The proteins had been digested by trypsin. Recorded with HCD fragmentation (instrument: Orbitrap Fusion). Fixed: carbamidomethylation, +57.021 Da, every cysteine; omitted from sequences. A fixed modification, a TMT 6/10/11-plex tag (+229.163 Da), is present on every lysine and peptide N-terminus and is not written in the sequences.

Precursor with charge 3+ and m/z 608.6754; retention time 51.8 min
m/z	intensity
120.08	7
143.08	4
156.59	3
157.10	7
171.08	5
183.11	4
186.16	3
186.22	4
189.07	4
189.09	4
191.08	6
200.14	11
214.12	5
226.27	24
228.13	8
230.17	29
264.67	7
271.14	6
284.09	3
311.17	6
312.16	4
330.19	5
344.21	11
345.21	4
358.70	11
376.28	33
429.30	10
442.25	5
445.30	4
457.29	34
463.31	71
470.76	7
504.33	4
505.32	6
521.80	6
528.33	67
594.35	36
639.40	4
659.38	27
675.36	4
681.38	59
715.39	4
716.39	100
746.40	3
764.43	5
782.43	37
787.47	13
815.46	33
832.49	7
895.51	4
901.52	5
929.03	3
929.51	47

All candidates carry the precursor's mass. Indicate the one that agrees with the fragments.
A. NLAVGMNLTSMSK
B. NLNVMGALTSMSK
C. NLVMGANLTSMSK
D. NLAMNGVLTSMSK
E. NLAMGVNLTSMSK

E, NLAMGVNLTSMSK.

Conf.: near certain
Fragment ions: y1 376.28, y2 463.31, y3 594.35, y4 681.38, y5 782.43, y6 895.51, b1 344.21, b2 457.29, b3 528.33, b4 659.38, b5 716.39, b6 815.46, b7 929.51, y2-H2O 445.30, y11-H2O^2 675.36, a2 429.30, a6 787.47, a7 901.52, int GV 157.10, int TS-H2O 171.08, int MG 189.07, int TS 189.09, int NL-CO 200.14, int VN 214.12, int NL 228.13, whole tag 230.17